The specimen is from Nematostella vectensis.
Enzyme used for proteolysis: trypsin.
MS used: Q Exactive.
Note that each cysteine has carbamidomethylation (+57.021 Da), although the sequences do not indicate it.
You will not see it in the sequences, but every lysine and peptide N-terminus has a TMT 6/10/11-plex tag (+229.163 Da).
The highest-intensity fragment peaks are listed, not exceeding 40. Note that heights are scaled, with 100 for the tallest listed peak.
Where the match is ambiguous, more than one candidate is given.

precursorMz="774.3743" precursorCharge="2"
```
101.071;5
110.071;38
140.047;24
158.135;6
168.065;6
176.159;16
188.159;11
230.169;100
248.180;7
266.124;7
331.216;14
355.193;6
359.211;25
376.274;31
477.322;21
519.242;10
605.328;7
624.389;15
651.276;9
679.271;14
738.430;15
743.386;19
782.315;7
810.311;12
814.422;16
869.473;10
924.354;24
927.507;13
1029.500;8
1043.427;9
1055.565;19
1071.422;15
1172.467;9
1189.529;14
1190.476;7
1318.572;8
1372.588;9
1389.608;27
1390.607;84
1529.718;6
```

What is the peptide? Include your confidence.
ECCMNFTK
Match probability: 99%

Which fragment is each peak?
intact tag: 230.17
a1: 331.22
b1: 359.21
y1: 376.27
y2: 477.32
b2: 519.24
y3: 624.39
a3: 651.28
b3: 679.27
y4: 738.43
a4: 782.32
b4: 810.31
y5: 869.47
b5: 924.35
y6: 1029.50
a6: 1043.43
b6: 1071.42
b7: 1172.47
y7: 1189.53

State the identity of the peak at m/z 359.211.
That peak, m/z 359.211, is b1: the first residue (E), charge 1+.

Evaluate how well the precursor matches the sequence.
The calculated m/z is 774.3747, so the error is -0.5 ppm.